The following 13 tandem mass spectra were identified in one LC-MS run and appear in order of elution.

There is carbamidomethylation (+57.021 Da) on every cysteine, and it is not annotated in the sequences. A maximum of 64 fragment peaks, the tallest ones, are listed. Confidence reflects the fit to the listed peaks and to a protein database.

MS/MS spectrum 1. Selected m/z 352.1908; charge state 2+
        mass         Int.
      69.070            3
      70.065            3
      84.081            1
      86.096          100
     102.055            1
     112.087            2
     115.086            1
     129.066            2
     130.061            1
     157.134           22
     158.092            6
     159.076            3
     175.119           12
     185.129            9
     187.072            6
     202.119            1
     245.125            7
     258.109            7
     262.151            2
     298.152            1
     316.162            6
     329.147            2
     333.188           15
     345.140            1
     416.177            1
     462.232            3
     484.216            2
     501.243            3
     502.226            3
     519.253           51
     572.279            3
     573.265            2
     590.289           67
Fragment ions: 86.10 -> immonium L/I, 590.29 -> y6, 519.25 -> y5, 157.13 -> a2, 175.12 -> y1, 185.13 -> b2, 187.07 -> internal AD, 158.09 -> y1-NH3, 501.24 -> y5-H2O, 462.23 -> y4, 572.28 -> y6-H2O, 159.08 -> internal AD-CO, 502.23 -> y5-NH3, 573.27 -> y6-NH3, 112.09 -> immonium R-NH3, 129.07 -> internal AG, 345.14 -> internal GADT
Call: IAGADTR (high)

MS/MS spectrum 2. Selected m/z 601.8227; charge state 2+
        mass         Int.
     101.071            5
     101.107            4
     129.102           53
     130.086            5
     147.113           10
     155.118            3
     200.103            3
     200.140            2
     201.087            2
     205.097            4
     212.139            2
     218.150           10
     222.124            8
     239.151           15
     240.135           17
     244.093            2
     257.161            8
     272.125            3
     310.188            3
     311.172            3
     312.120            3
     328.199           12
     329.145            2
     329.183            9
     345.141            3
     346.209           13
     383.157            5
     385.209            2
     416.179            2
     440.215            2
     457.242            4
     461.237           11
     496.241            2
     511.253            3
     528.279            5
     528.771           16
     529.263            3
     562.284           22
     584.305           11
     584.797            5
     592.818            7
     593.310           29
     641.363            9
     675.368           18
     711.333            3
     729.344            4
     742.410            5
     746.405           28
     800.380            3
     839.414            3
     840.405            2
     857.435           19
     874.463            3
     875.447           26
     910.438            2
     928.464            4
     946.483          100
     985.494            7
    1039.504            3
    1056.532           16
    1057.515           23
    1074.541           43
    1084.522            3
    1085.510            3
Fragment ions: 129.10 -> y1-H2O, 593.31 -> precursor-NH3^2, 857.44 -> y9-NH3, 528.77 -> b11^2, 1056.53 -> b11, 328.20 -> internal GAKA, 218.15 -> y2, 147.11 -> y1, 329.18 -> b3, 641.36 -> y7-NH3, 257.16 -> internal GAK, 985.49 -> b10, 592.82 -> precursor-H2O^2, 101.07 -> a1, 130.09 -> y1-NH3, 729.34 -> b7, 101.11 -> immonium K, 311.17 -> b3-H2O, 711.33 -> b7-H2O, 1039.50 -> b11-NH3, 874.46 -> y9, 272.13 -> internal SPS, 329.15 -> internal SPSG, 440.22 -> b4-H2O, 200.14 -> y2-H2O
Call: QSLESPSGAKAK (high)

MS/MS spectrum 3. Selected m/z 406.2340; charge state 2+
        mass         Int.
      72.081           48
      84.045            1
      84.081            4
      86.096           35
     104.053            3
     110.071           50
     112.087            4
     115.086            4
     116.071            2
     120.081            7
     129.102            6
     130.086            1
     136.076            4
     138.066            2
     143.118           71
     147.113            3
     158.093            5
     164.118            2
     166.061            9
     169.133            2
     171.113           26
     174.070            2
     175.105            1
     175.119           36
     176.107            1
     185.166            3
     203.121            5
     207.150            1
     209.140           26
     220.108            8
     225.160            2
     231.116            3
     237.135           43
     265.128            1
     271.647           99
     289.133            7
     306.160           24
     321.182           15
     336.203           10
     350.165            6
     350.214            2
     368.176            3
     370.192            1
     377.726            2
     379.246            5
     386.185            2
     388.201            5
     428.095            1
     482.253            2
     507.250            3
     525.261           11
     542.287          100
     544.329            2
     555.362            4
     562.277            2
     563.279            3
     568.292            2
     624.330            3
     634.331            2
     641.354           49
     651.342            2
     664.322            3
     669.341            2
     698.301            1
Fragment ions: 542.29 -> y4, 271.65 -> y4^2, 143.12 -> a2, 110.07 -> immonium H, 641.35 -> y5, 72.08 -> immonium V, 237.14 -> internal VH, 175.12 -> y1, 86.10 -> immonium L/I, 171.11 -> b2, 209.14 -> internal VH-CO, 306.16 -> y2, 321.18 -> y5^2, 525.26 -> y4-NH3, 336.20 -> internal VHV, 289.13 -> y2-NH3, 388.20 -> y3-NH3, 158.09 -> y1-NH3, 203.12 -> internal VM-CO, 112.09 -> immonium R-NH3, 231.12 -> internal VM, 104.05 -> immonium M, 624.33 -> y5-NH3, 368.18 -> internal HVM, 377.73 -> y6^2
Call: GLVHVMR (very high)

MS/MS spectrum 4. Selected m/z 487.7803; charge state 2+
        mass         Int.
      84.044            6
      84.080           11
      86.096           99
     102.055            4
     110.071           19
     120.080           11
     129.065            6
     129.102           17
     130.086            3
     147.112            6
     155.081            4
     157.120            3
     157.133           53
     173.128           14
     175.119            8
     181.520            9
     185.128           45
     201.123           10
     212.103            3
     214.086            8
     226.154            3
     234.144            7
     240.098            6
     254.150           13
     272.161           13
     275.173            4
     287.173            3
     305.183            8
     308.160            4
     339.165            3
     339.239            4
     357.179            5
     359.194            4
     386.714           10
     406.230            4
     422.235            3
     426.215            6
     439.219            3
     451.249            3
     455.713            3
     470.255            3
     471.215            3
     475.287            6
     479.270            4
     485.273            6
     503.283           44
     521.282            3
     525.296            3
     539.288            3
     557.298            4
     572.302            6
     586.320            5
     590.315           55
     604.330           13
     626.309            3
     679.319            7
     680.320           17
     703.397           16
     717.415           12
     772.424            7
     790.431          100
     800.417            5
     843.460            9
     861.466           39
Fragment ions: 790.43 -> y8, 86.10 -> immonium L/I, 590.32 -> y6, 157.13 -> a2, 185.13 -> b2, 503.28 -> y5, 861.47 -> y9, 129.10 -> y1-H2O, 703.40 -> y7, 173.13 -> internal SL-CO, 254.15 -> b3-H2O, 272.16 -> b3, 84.08 -> immonium K-NH3, 201.12 -> internal SL, 386.71 -> y8-H2O^2, 843.46 -> y9-H2O, 305.18 -> y3, 772.42 -> y8-H2O, 234.14 -> y2, 147.11 -> y1, 485.27 -> y5-H2O, 572.30 -> y6-H2O, 357.18 -> internal SPTA, 479.27 -> precursor-NH3^2, 359.19 -> internal ASLS, 406.23 -> y4, 130.09 -> y1-NH3, 287.17 -> y3-H2O, 422.24 -> y9-H2O^2
Call: LASLSPTASK (very high)

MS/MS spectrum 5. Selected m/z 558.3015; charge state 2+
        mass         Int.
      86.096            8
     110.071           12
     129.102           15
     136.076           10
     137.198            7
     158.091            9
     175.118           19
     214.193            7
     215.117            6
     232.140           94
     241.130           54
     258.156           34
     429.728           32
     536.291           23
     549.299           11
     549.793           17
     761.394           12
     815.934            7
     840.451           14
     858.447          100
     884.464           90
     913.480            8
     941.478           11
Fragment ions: 858.45 -> y8, 232.14 -> y2, 884.46 -> b8, 241.13 -> b2-NH3, 258.16 -> b2, 429.73 -> y8^2, 175.12 -> y1, 549.79 -> precursor-NH3^2, 761.39 -> y7, 549.30 -> precursor-H2O^2, 941.48 -> b9, 158.09 -> y1-NH3
Call: TRPPFAVDGR (high)

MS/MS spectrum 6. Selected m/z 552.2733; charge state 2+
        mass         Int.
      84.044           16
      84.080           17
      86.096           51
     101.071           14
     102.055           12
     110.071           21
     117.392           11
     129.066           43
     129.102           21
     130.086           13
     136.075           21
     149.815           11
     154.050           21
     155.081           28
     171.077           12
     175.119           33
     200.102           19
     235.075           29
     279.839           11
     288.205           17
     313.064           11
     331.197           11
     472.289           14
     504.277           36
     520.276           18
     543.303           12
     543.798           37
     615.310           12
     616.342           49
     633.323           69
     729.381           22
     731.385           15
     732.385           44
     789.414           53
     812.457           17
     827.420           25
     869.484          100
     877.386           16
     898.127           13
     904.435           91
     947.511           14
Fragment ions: 904.44 -> y8, 633.32 -> y5, 789.41 -> y7, 86.10 -> immonium L/I, 732.39 -> y6, 129.07 -> b2, 504.28 -> y4, 175.12 -> y1, 200.10 -> b3, 288.21 -> y2, 84.04 -> immonium E-H2O, 101.07 -> a2, 615.31 -> y5-H2O, 102.06 -> immonium E
Call: AGADGVESELR (very high)

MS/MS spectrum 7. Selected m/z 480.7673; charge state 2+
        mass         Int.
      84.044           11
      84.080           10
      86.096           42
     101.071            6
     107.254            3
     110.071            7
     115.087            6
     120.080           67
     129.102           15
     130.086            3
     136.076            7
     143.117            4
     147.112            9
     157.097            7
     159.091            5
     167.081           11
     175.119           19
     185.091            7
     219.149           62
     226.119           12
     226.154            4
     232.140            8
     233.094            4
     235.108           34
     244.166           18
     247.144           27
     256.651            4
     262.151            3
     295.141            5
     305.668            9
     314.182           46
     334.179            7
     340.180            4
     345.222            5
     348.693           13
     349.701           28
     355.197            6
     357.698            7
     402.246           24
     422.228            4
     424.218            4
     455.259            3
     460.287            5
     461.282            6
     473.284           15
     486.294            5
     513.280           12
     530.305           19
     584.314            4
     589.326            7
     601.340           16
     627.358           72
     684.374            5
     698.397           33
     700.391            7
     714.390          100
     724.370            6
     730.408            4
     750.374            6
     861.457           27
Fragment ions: 714.39 -> y7, 627.36 -> y6, 120.08 -> immonium F, 219.15 -> a2, 314.18 -> y6^2, 86.10 -> immonium L/I, 235.11 -> internal FS, 861.46 -> y8, 247.14 -> b2, 402.25 -> y4, 175.12 -> y1, 530.31 -> y5, 348.69 -> y7-H2O^2, 226.12 -> internal PQ, 513.28 -> y5-NH3, 84.04 -> immonium Q-NH3, 167.08 -> internal SP-H2O, 305.67 -> y6-NH3^2, 232.14 -> y2, 185.09 -> internal SP, 357.70 -> y7^2, 334.18 -> b3, 157.10 -> internal SP-CO, 101.07 -> immonium Q, 345.22 -> y3, 422.23 -> y8-H2O^2
Call: VFSPQGLGR (very high)

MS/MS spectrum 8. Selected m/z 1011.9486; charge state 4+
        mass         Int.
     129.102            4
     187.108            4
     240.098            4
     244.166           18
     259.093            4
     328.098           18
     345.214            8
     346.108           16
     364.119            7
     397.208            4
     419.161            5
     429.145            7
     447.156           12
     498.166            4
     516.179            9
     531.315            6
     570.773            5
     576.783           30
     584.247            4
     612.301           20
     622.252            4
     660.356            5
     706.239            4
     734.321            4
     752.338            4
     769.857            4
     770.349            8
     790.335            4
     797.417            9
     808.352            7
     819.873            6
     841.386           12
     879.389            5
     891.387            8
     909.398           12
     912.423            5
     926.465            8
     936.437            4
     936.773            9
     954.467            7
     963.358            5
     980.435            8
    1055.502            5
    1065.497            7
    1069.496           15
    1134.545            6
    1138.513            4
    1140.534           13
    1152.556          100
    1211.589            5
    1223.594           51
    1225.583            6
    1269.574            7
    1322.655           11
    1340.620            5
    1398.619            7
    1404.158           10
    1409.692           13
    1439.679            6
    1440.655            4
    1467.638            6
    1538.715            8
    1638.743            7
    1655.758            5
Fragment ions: 1152.56 -> y10, 1223.59 -> y11, 576.78 -> y10^2, 612.30 -> y11^2, 244.17 -> y2, 346.11 -> b3-H2O, 1409.69 -> y13, 447.16 -> b4-H2O, 1322.66 -> y12, 1404.16 -> y26^2, 936.77 -> y26^3 isotope, 797.42 -> y7, 926.47 -> y8, 345.21 -> y3, 364.12 -> b3, 1439.68 -> y27^2, 1134.55 -> y10-H2O, 531.32 -> y5, 1055.50 -> y9, 660.36 -> y6, 397.21 -> internal VAPE, 259.09 -> internal EE, 584.25 -> internal PYGHE, 706.24 -> b7-H2O, 129.10 -> y1-H2O, 936.44 -> y26^3, 622.25 -> internal PEEHE, 187.11 -> internal SV
Call: ESM[+15.9949]TSDGQESVAPYGHESVALDAEESVAPEEHESVTPK (high)

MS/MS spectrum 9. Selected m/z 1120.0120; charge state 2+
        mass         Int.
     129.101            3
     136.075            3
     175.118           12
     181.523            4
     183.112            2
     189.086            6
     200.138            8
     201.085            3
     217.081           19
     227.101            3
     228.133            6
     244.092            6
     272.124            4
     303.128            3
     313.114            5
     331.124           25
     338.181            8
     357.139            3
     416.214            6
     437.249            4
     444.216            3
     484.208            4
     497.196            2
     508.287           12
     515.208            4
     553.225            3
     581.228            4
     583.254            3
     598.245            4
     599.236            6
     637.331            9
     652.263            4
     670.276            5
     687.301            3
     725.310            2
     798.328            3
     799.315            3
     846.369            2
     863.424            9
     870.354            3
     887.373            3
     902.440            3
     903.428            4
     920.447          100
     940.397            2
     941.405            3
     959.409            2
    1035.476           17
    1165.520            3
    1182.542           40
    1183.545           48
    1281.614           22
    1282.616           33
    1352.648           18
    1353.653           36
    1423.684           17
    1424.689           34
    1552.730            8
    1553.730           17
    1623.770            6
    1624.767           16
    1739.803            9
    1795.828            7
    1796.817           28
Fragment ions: 920.45 -> y8, 1183.55 -> y10 isotope, 1182.54 -> y10, 1282.62 -> y11 isotope, 331.12 -> b3, 1281.61 -> y11, 217.08 -> b2, 1352.65 -> y12, 1423.68 -> y13, 1035.48 -> y9, 508.29 -> y4, 175.12 -> y1, 637.33 -> y5, 863.42 -> y7, 338.18 -> y2, 200.14 -> internal NI-CO, 1552.73 -> y14, 1795.83 -> y17, 189.09 -> a2, 1623.77 -> y15, 244.09 -> internal EN, 228.13 -> internal NI, 599.24 -> b6-NH3, 670.28 -> b7-NH3, 313.11 -> b3-H2O, 484.21 -> b5-NH3, 437.25 -> y3, 598.25 -> b6-H2O, 272.12 -> internal AEA, 903.43 -> y8-NH3, 227.10 -> internal PE, 1165.52 -> y10-NH3, 870.35 -> b9-NH3, 687.30 -> b7, 798.33 -> b8-H2O, 201.09 -> internal AE, 887.37 -> b9, 136.08 -> immonium Y, 583.25 -> y10-NH3^2, 902.44 -> y8-H2O, 303.13 -> a3, 799.32 -> b8-NH3, 940.40 -> b10-H2O
Call: SENIGDAEAAVFDGPEEAVYR (very high)

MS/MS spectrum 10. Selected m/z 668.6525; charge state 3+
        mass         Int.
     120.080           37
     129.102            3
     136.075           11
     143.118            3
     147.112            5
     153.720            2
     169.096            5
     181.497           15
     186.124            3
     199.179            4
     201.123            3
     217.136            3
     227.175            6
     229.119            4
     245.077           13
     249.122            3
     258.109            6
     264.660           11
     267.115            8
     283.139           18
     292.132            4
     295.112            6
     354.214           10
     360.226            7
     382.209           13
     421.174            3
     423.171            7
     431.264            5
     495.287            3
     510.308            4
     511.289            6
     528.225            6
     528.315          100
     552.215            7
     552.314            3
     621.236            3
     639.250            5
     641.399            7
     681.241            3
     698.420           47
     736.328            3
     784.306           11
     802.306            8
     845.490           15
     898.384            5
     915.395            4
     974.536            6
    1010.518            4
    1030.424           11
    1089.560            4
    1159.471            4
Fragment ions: 528.32 -> y5, 698.42 -> y7, 120.08 -> immonium F, 283.14 -> internal PAN, 845.49 -> y8, 245.08 -> internal DE, 382.21 -> internal PANV, 784.31 -> b6-H2O, 264.66 -> y5^2, 136.08 -> immonium Y, 1030.42 -> b8, 267.12 -> a2, 802.31 -> b6, 641.40 -> y6, 423.17 -> b3, 360.23 -> y3, 552.22 -> b4, 295.11 -> b2, 974.54 -> y9, 511.29 -> y5-NH3, 258.11 -> internal QE, 169.10 -> internal PA, 431.26 -> y4, 147.11 -> y1, 639.25 -> b5, 292.13 -> internal YQ, 915.40 -> b7, 229.12 -> internal LD, 1089.56 -> y10, 1159.47 -> b9, 621.24 -> b5-H2O, 421.17 -> internal YQE, 129.10 -> y1-H2O, 201.12 -> internal LD-CO
Call: MYQESYLDEFGIPANVK (very high)

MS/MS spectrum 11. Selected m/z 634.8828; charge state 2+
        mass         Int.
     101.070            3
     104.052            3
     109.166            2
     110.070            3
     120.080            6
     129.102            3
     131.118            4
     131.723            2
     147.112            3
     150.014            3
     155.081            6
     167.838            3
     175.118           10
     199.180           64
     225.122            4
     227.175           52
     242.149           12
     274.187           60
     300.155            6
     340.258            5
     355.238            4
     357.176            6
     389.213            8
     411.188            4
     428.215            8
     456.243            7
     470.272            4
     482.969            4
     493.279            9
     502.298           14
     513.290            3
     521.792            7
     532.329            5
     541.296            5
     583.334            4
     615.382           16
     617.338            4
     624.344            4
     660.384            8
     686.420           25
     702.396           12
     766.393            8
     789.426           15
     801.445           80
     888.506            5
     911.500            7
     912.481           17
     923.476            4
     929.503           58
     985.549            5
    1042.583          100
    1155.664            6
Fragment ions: 1042.58 -> y9, 801.45 -> y7, 199.18 -> a2, 274.19 -> y2, 929.50 -> y8, 227.18 -> b2, 686.42 -> y6, 912.48 -> y8-NH3, 615.38 -> y5, 502.30 -> y4, 242.15 -> internal LQ, 175.12 -> y1, 389.21 -> y3, 428.22 -> internal LQDA, 911.50 -> y8-H2O, 521.79 -> y9^2, 456.24 -> y8-H2O^2, 1155.66 -> y10, 357.18 -> internal LQD, 300.16 -> internal DAI, 340.26 -> b3, 583.33 -> b5, 513.29 -> y9-NH3^2, 101.07 -> immonium Q
Call: LLLQDAILDVR (very high)
Apparently also in the isolation window: LLGPVEQILMR, charge 2, m/z 634.87; its peaks: 532.33 -> y4, 660.38 -> y5, 789.43 -> y6, 985.55 -> y8

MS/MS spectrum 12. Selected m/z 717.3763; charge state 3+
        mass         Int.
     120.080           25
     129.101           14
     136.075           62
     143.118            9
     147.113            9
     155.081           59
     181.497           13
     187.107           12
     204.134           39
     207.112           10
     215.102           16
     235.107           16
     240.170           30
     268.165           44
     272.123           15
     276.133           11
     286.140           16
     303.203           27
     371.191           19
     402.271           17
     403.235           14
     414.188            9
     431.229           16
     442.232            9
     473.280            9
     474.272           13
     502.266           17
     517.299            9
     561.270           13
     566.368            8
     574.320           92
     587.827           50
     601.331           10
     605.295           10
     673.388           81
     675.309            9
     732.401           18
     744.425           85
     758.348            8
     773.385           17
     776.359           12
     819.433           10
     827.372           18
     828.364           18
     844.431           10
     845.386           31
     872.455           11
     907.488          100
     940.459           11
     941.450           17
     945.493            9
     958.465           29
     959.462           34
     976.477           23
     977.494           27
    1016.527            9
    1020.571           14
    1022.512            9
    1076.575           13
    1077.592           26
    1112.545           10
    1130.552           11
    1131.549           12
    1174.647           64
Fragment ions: 907.49 -> y9, 574.32 -> y6, 744.43 -> y8, 673.39 -> y7, 1174.65 -> y12, 136.08 -> immonium Y, 155.08 -> internal PG, 587.83 -> y12^2, 268.17 -> internal IPG, 204.13 -> y2, 959.46 -> b9-H2O isotope, 845.39 -> b8-H2O, 958.47 -> b9-H2O, 303.20 -> y3, 1077.59 -> y11, 120.08 -> immonium F, 976.48 -> b9, 371.19 -> internal VGDV, 502.27 -> internal PGIYA, 402.27 -> y4, 286.14 -> b3, 235.11 -> internal YA, 431.23 -> internal PGIY, 215.10 -> b2, 272.12 -> internal VGD, 129.10 -> y1-H2O, 1020.57 -> y10, 561.27 -> b5, 776.36 -> b7, 187.11 -> a2, 1131.55 -> b11 isotope, 1130.55 -> b11, 276.13 -> internal FQ, 1112.55 -> b11-H2O, 207.11 -> internal YA-CO, 601.33 -> internal PGIYAV, 517.30 -> y5, 675.31 -> b6, 147.11 -> y1, 758.35 -> b7-H2O
Call: VDAFQNTSIPGIYAVGDVVGK (very high)

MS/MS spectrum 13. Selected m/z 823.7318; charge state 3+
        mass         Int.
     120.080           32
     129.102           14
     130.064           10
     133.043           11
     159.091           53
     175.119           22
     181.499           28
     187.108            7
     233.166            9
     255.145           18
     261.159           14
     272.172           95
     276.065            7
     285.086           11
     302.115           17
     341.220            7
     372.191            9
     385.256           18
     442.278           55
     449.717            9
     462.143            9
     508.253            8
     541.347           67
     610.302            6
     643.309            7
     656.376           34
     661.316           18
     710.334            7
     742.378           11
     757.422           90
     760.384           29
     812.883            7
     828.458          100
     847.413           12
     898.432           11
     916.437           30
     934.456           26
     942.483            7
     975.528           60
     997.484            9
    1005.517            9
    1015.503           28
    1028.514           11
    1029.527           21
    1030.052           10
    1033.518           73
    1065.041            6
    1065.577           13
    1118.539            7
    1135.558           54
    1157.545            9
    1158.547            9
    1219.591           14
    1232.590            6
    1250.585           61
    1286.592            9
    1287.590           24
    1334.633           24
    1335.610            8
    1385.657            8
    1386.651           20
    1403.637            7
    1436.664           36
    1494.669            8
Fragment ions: 828.46 -> y8, 272.17 -> y2, 757.42 -> y7, 1033.52 -> b11, 541.35 -> y5, 1250.59 -> y11, 975.53 -> y9, 442.28 -> y4, 1135.56 -> y10, 159.09 -> immonium W, 1436.66 -> y12, 656.38 -> y6, 120.08 -> immonium F, 916.44 -> b10-H2O, 760.38 -> b8, 1015.50 -> b11-H2O, 934.46 -> b10, 1334.63 -> b13, 175.12 -> y1, 385.26 -> y3, 661.32 -> b7, 255.15 -> y2-NH3, 302.12 -> internal WD, 1219.59 -> b12, 847.41 -> b9, 133.04 -> immonium C(cam), 742.38 -> b8-H2O, 1005.52 -> a11, 462.14 -> internal WDC, 508.25 -> b11-H2O^2, 276.07 -> internal DC, 643.31 -> b7-H2O, 187.11 -> internal VS, 1118.54 -> y10-NH3, 610.30 -> b12^2
Call: KTEGSGTVSSVWDCFATDVGLPR (very high)

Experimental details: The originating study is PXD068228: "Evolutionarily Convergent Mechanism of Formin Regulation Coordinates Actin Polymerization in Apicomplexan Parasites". Species of origin: Toxoplasma gondii ME49. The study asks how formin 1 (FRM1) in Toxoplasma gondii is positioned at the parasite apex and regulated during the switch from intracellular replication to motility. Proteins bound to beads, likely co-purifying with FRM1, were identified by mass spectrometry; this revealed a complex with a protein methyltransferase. The digest was prepared with trypsin. Measurements were performed with Orbitrap Eclipse as the instrument.